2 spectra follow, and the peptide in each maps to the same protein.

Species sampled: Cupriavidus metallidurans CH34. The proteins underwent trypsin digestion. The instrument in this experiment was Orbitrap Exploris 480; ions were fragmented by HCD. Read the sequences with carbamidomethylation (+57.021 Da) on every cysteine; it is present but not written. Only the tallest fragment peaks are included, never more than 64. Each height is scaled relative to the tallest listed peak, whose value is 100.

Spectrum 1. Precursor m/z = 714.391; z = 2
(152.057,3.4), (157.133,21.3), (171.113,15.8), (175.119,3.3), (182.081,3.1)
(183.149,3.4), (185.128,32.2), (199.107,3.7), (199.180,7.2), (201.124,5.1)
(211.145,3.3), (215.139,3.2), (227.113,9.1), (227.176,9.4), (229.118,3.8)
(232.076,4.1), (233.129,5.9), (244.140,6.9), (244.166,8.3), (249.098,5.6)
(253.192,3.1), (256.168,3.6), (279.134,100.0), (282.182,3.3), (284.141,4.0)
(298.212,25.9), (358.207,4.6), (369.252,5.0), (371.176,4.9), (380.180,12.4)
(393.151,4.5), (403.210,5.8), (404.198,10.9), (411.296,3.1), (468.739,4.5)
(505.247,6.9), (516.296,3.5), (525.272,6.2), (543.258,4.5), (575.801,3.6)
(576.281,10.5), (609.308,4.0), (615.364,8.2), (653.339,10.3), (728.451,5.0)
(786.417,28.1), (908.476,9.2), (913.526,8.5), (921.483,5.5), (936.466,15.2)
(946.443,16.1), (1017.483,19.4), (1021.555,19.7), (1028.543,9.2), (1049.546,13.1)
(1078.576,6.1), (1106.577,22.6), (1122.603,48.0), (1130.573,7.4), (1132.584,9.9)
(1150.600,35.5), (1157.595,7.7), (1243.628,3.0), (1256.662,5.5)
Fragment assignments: y2 = 244.166; y3 = 404.198; y4 = 505.247; y5 = 576.281; y7 = 786.417; y8 = 946.443; y9 = 1017.483; y10 = 1130.573; b2 = 185.128; b3 = 298.212; b4 = 411.296; a2 = 157.133; internal PIA = 282.182; internal CPI = 371.176; internal PIATC = 543.258
Peptide matches: {"AILLACPIATCPK": "99%"}

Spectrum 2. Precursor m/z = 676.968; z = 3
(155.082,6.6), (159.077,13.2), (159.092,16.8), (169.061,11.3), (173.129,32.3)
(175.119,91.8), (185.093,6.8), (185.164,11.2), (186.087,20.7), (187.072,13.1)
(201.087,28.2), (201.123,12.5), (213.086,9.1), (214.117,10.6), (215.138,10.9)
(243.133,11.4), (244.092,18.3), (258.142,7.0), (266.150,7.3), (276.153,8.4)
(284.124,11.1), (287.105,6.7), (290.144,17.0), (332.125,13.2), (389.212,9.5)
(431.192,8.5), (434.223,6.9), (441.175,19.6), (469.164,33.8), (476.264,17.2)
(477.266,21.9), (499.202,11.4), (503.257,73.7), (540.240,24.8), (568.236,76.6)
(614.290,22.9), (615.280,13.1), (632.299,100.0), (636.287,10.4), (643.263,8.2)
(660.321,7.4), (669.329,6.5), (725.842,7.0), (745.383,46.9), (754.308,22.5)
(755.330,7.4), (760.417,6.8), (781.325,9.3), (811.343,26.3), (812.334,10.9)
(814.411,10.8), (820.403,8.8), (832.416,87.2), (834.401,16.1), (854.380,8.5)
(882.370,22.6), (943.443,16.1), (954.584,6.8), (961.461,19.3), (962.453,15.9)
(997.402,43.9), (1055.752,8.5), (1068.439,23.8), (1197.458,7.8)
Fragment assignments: y1 = 175.119; y2 = 290.144; y3 = 389.212; y4 = 503.257; y5 = 632.299; y6 = 745.383; y7 = 832.416; y8 = 961.461; b4 = 469.164; b5 = 568.236; b6 = 754.308; b7 = 811.343; b8 = 882.370; b9 = 997.402; b9++ = 499.202; b10 = 1068.439; b11 = 1197.458; y5-H2O = 614.290; y5-NH3 = 615.280; y7-H2O = 814.411; y8-H2O = 943.443; b15-NH3++ = 812.334; a4 = 441.175; a5 = 540.240; a8 = 854.380; internal AD-CO = 159.077; internal SL-CO = 173.129; internal AD = 187.072; internal AE = 201.087; internal SL = 201.123; internal NV = 214.117; internal LE-CO = 215.138; internal LE = 243.133; internal EN = 244.092; imm. W = 159.092
Peptide matches: {"TDDHVWGADAESLENVDR": "99%"}

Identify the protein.
Methyltransferase (Rmet_2670, Q1LJY3).

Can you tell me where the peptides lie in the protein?
AILLACPIATCPK (198-210), TDDHVWGADAESLENVDR (349-366).

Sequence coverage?
31 of 388 residues covered (8%).